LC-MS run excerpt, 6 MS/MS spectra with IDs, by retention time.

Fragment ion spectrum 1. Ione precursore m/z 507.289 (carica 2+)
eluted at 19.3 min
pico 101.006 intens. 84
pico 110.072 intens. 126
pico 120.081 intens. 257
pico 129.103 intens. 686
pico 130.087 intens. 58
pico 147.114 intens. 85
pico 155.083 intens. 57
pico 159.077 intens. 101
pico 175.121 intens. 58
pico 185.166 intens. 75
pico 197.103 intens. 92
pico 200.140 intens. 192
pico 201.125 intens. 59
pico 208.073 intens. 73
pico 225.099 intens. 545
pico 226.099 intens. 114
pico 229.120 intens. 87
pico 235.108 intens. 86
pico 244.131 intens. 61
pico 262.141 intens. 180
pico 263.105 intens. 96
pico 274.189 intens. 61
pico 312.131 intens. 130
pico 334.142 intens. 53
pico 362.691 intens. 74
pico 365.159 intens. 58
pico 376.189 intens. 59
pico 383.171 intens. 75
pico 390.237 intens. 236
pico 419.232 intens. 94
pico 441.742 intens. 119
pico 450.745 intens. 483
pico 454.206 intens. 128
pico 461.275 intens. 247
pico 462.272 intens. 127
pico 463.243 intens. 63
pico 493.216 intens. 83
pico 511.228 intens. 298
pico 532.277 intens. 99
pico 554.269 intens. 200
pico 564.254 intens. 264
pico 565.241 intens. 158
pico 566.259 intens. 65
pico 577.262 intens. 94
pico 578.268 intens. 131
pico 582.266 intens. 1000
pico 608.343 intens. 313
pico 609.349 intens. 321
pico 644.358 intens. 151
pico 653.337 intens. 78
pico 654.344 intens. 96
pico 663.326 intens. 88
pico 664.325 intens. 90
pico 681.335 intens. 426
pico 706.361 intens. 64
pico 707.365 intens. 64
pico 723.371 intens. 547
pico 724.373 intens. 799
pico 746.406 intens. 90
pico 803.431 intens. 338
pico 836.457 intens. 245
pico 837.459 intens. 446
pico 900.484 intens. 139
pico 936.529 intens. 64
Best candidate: LPGTIEEVR
Reliability: 90%
Fragment assignments: y(1) at 175.121 | y(2) at 274.189 | y(8)-H2O++ at 441.742 | y(8)++ at 450.745 | y(4) at 532.277 | y(6) at 746.406 | y(7) at 803.431 | y(8) at 900.484
Apparently also in the isolation window: SHSAAGAVIDFAKDK/3 at m/z 506.27, with y(1) at 147.114 | b(2) at 225.099 | y(2) at 262.141 | b(3) at 312.131 | b(4) at 383.171 | y(3) at 390.237 | b(5) at 454.206 | y(4) at 461.275 | b(6) at 511.228 | b(7) at 582.266 | y(5) at 608.343 | b(8) at 681.335 | y(6) at 723.371 | y(7) at 836.457

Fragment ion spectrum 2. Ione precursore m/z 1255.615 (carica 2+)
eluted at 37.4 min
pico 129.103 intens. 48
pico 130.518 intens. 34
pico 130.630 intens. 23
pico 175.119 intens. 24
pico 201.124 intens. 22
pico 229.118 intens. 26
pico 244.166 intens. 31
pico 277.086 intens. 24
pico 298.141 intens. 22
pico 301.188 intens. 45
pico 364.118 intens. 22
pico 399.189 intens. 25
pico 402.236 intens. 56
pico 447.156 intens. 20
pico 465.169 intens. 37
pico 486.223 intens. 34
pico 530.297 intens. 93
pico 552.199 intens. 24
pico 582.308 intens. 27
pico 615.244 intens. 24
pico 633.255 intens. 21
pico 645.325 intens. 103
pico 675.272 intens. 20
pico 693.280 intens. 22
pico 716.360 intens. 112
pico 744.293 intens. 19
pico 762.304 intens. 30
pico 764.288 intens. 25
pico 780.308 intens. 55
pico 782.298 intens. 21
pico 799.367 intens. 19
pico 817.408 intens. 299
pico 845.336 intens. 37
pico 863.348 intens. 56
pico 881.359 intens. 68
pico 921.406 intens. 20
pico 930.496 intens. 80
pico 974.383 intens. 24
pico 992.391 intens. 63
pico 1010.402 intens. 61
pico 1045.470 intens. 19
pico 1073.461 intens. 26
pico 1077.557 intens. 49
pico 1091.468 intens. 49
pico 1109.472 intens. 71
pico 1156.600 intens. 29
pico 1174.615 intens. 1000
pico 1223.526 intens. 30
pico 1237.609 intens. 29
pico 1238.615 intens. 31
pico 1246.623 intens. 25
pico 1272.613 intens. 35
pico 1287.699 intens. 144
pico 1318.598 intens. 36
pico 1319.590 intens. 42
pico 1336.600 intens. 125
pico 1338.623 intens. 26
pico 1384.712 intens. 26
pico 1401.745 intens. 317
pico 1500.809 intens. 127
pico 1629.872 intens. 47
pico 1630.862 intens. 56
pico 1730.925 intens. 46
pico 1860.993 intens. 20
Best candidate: DLSTSM[Oxidation]ETEVNLPFITADQTGPK
Reliability: 99%
Fragment assignments: y(1)-H2O at 129.103 | a(2) at 201.124 | b(2) at 229.118 | y(2) at 244.166 | int. M[Oxidation]E at 277.086 | b(3)-H2O at 298.141 | y(3) at 301.188 | int. SM[Oxidation]E at 364.118 | b(4)-H2O at 399.189 | y(4) at 402.236 | int. TSM[Oxidation]E at 465.169 | b(5)-H2O at 486.223 | y(5) at 530.297 | b(6)-H2O at 633.255 | y(6) at 645.325 | y(7) at 716.360 | b(7)-H2O at 762.304 | b(7) at 780.308 | y(8) at 817.408 | b(8)-H2O at 863.348 | b(8) at 881.359 | y(9) at 930.496 | b(9)-H2O at 992.391 | b(9) at 1010.402 | b(10)-CH4SO at 1045.470 | y(10) at 1077.557 | b(10)-H2O at 1091.468 | b(10) at 1109.472 | y(11)-H2O at 1156.600 | y(11) at 1174.615 | b(11) at 1223.526 | y(12) at 1287.699 | b(12)-H2O at 1318.598 | b(12) at 1336.600 | y(13)-NH3 at 1384.712 | y(13) at 1401.745 | y(14) at 1500.809 | y(15) at 1629.872 | y(15) isotope at 1630.862

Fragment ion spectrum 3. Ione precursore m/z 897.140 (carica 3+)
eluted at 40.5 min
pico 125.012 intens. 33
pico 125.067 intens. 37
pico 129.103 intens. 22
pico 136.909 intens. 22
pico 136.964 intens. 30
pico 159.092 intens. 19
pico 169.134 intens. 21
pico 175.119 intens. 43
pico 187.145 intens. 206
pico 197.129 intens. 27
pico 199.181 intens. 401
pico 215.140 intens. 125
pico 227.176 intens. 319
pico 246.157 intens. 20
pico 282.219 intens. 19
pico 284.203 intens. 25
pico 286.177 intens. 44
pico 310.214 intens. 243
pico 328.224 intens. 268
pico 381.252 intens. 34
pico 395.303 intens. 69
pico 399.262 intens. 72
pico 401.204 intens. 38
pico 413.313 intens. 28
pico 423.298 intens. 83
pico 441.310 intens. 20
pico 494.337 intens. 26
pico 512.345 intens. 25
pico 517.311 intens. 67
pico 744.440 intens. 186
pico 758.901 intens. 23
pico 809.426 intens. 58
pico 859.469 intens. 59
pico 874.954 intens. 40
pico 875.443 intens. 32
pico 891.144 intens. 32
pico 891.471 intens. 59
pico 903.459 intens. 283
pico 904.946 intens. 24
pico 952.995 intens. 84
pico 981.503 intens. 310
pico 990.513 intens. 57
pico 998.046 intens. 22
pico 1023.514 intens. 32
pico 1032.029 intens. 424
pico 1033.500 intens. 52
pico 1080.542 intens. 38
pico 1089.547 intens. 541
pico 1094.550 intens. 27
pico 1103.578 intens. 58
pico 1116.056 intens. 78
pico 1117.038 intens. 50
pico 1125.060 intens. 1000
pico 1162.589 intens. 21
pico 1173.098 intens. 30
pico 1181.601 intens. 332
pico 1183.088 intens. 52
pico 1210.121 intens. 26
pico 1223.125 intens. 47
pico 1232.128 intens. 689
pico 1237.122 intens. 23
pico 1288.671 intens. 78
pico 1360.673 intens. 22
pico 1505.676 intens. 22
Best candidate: ILTIADTGVGMTRQELMDNLGTIAR
Reliability: 99%
Fragment assignments: y(1) at 175.119 | int. LT-CO at 187.145 | int. LT-H2O at 197.129 | a(2) at 199.181 | int. LT at 215.140 | b(2) at 227.176 | y(2) at 246.157 | int. TIA at 286.177 | b(3)-H2O at 310.214 | b(3) at 328.224 | int. LTIA at 399.262 | int. TIAD at 401.204 | a(4) at 413.313 | b(4)-H2O at 423.298 | b(4) at 441.310 | b(5)-H2O at 494.337 | b(5) at 512.345 | y(5) at 517.311 | y(7) at 744.440 | y(13)++ at 758.901 | y(14)++ at 809.426 | y(8) at 859.469 | y(15)++ at 874.954 | p-H2O+++ at 891.144 | p-NH3+++ at 891.471 | y(16)++ at 903.459 | y(17)++ at 952.995 | y(18)++ at 981.503 | y(9) at 990.513 | y(19)-NH3++ at 1023.514 | y(19)++ at 1032.029 | y(20)-H2O++ at 1080.542 | y(20)++ at 1089.547 | y(21)-H2O++ at 1116.056 | y(21)++ at 1125.060 | y(22)-NH3++ at 1173.098 | y(22)++ at 1181.601 | y(23)-H2O++ at 1223.125 | y(23)++ at 1232.128 | y(24)++ at 1288.671

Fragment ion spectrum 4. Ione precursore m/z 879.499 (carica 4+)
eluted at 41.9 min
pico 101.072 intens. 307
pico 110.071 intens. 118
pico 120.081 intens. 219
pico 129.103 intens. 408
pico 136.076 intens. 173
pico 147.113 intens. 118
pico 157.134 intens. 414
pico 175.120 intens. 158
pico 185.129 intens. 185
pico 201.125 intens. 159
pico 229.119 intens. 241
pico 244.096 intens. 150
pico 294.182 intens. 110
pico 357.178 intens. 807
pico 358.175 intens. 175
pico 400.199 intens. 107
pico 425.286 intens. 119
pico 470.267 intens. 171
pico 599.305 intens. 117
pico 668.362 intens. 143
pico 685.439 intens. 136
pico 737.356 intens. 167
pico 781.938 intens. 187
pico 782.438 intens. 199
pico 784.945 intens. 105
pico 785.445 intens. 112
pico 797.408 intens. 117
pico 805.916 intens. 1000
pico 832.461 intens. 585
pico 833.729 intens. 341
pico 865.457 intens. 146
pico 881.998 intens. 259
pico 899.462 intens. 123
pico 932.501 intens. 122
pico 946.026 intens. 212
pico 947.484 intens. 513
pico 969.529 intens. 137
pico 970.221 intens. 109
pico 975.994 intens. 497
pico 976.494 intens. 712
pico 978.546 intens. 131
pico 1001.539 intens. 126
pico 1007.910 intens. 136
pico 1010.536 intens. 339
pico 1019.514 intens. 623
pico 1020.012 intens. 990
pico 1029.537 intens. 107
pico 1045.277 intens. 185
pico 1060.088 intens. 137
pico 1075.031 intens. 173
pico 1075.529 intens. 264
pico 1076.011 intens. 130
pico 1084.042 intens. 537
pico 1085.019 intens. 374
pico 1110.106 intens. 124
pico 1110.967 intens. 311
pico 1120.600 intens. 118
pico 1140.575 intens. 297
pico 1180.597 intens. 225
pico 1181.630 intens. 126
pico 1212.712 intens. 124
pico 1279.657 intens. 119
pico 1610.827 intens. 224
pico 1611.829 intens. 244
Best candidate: AIPTLILFKNGEVVEQVTGAVSKSSIKDMIAQK
Reliability: 90%
Fragment assignments: Imm-Q at 101.072 | Imm-F at 120.081 | y(1)-H2O at 129.103 | y(1) at 147.113 | a(2) at 157.134 | b(2) at 185.129 | y(12)++ at 668.362 | y(15)++ at 781.938 | y(15)++ isotope at 782.438 | y(16)++ at 832.461 | y(17)++ at 881.998 | y(18)++ at 946.026 | y(27)+++ at 969.529 | y(19)-H2O++ at 1001.539 | y(19)++ at 1010.536 | y(20)++ at 1060.088 | y(31)+++ at 1110.967 | y(10) at 1120.600
Apparently also in the isolation window: LDQLESGPWPSFVSDIKQEAAYR/3 at m/z 879.45, with y(1) at 175.120 | b(2) at 229.119 | b(3) at 357.178 | b(4) at 470.267 | b(5) at 599.305 | y(6) at 737.356 | y(7) at 865.457 | y(8) at 978.546 | y(10) at 1180.597 | y(14) at 1610.827

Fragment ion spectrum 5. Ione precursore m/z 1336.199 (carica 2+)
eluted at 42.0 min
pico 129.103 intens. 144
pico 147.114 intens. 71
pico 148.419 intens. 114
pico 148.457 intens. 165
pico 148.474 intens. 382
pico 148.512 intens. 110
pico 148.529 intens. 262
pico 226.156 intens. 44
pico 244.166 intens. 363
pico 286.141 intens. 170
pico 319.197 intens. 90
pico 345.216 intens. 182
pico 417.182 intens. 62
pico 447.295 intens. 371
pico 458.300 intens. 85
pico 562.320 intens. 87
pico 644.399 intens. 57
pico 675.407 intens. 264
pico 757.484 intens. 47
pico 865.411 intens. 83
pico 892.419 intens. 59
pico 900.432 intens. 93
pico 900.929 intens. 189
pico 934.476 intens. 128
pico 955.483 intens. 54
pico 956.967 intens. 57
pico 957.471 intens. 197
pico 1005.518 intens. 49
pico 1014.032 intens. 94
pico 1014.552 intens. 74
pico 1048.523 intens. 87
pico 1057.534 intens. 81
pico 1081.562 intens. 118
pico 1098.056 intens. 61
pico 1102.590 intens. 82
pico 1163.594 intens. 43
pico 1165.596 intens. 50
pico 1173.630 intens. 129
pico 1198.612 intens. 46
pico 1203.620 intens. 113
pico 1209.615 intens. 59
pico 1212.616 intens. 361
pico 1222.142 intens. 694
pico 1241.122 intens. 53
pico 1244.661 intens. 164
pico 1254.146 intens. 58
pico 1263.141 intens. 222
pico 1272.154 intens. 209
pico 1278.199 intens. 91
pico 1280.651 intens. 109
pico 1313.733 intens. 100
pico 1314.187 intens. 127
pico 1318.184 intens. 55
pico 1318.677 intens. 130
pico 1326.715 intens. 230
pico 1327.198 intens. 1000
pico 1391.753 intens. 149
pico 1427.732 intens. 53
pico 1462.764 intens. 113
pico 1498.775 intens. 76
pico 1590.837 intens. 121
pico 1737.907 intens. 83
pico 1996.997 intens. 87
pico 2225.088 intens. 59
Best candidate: LDLAQYRELAAFAQFGSDLDKATK
Reliability: 99%
Fragment assignments: y(1)-H2O at 129.103 | y(1) at 147.114 | y(3) at 319.197 | y(4) at 447.295 | y(5) at 562.320 | y(6) at 675.407 | y(9) at 934.476 | y(19)-NH3++ at 1057.534 | y(10) at 1081.562 | b(9) at 1102.590 | y(21)++ at 1165.596 | b(10) at 1173.630 | b(22)-H2O++ at 1203.620 | y(11) at 1209.615 | b(22)++ at 1212.616 | y(22)++ at 1222.142 | b(11) at 1244.661 | b(23)-H2O++ at 1254.146 | b(23)++ at 1263.141 | y(12) at 1280.651 | p-H2O++ at 1327.198 | b(12) at 1391.753 | y(13) at 1427.732 | b(13) at 1462.764 | y(14) at 1498.775 | b(14) at 1590.837 | b(15) at 1737.907 | b(18) at 1996.997 | b(20) at 2225.088
Apparently also in the isolation window: DVAMPEGVRPATNENFAILSVLTPK/2 at m/z 1335.22, with y(2) at 244.166 | b(3) at 286.141 | y(3) at 345.216 | b(4) at 417.182 | y(4) at 458.300 | y(6) at 644.399 | y(7) at 757.484

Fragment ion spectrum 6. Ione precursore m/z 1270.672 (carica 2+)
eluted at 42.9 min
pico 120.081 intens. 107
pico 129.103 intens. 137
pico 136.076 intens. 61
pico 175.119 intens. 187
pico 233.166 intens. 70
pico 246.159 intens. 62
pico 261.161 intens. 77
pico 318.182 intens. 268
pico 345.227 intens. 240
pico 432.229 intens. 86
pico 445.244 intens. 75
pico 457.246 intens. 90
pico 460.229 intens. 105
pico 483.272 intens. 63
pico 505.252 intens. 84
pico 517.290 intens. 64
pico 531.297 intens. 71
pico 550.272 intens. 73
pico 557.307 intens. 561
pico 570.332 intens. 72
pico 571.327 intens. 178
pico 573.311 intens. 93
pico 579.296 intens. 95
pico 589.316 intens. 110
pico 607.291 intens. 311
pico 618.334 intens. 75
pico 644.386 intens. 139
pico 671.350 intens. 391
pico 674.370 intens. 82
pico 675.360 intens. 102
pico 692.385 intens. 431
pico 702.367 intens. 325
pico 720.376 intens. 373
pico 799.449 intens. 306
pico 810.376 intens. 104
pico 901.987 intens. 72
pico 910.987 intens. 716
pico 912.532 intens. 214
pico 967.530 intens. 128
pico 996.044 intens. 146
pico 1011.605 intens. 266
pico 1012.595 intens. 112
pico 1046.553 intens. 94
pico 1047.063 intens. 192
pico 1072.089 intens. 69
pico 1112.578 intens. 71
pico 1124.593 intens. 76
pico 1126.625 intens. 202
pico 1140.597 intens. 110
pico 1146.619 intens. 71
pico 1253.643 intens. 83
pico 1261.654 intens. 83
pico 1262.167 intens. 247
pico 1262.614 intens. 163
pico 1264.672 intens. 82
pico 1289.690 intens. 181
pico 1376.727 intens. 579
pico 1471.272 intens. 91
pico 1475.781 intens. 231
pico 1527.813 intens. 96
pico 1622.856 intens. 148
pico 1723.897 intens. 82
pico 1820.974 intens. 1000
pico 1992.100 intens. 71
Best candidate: FLGMTGLPTFVSYDVIKNPDVAR
Reliability: 99%
Fragment assignments: Imm-F at 120.081 | Imm-Y at 136.076 | y(1) at 175.119 | a(2) at 233.166 | y(2) at 246.159 | b(2) at 261.161 | b(3) at 318.182 | y(3) at 345.227 | int. PTFV at 445.244 | b(5) at 550.272 | y(5) at 557.307 | a(6) at 579.296 | b(6) at 607.291 | y(6) at 671.350 | a(7) at 692.385 | b(7)-H2O at 702.367 | b(7) at 720.376 | y(7) at 799.449 | y(16)-H2O++ at 901.987 | y(16)++ at 910.987 | y(8) at 912.532 | y(17)++ at 967.530 | y(18)++ at 996.044 | y(9) at 1011.605 | y(19)++ at 1046.553 | y(19)++ isotope at 1047.063 | y(10) at 1126.625 | y(21)++ at 1140.597 | b(11)-H2O at 1146.619 | p-H2O++ at 1261.654 | p-NH3++ at 1262.167 | y(11) at 1289.690 | y(12) at 1376.727 | y(13) at 1475.781 | y(14) at 1622.856 | y(15) at 1723.897 | y(16) at 1820.974

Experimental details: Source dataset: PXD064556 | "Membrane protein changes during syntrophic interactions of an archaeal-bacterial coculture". The study's record names Nitratidesulfovibrio vulgaris str. Hildenborough and Methanococcus maripaludis S2. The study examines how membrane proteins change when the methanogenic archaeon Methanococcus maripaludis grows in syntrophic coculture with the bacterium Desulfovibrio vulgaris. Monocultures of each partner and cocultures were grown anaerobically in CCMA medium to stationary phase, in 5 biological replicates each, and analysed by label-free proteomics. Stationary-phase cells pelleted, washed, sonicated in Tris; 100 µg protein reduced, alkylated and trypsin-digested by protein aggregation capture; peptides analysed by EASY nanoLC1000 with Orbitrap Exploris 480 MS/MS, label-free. Enzyme: trypsin. The peptide ions were fragmented by HCD; the mass spectrometer was Orbitrap Exploris 480.